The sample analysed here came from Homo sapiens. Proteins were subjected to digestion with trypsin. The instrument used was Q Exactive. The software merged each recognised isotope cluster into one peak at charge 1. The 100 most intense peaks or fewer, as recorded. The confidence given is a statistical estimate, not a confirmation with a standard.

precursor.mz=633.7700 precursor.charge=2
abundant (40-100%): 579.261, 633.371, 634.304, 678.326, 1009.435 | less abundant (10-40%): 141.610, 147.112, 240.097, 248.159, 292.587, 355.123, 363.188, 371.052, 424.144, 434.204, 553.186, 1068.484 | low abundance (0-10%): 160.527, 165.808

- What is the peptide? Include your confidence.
  EQDSEVSEDTK
Reliability: high, 99%

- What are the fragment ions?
  147.112 (y1) | 240.097 (b2-H2O) | 248.159 (y2) | 355.123 (b3-H2O) | 363.188 (y3) | 579.261 (y5) | 678.326 (y6) | 1009.435 (y9)